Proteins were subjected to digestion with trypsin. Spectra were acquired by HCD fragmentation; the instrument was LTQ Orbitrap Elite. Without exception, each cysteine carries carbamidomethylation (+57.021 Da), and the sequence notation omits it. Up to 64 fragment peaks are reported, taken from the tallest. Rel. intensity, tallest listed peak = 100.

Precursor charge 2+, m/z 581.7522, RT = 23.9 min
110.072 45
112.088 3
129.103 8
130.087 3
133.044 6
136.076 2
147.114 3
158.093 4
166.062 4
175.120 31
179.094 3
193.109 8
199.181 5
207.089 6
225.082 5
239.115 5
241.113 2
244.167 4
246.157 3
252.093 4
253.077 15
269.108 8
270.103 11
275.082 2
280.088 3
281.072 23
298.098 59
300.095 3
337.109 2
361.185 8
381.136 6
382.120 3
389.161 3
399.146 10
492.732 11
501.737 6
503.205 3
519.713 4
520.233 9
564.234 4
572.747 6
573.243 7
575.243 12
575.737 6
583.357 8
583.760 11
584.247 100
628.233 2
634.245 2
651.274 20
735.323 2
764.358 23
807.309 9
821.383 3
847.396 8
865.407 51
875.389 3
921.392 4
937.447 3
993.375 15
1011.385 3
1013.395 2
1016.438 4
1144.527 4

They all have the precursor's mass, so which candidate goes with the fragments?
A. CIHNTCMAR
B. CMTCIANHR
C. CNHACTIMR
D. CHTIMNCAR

CHTIMNCAR, option D. The b and y ion matches total 3 for A, 2 for B, 3 for C and 9 for D.

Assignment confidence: 99%
Peak annotations: 175.120 [y1+]; 246.157 [y2+]; 520.233 [y4+]; 651.274 [y5+]; 764.358 [y6+]; 865.407 [y7+]; 501.737 [y8++]; 298.098 [b2+]; 399.146 [b3+]; 158.093 [y1-NH3+]; 389.161 [y3-NH3+]; 503.205 [y4-NH3+]; 634.245 [y5-NH3+]; 847.396 [y7-H2O+]; 492.732 [y8-H2O++]; 280.088 [b2-H2O+]; 381.136 [b3-H2O+]; 133.044 [a1+]; 270.103 [a2+]; 572.747 [prec-H2O++]; 573.243 [prec-NH3++]; 239.115 [internal HT]; 275.082 [internal NC]; 110.072 [H immonium]; 112.088 [R-NH3 immonium]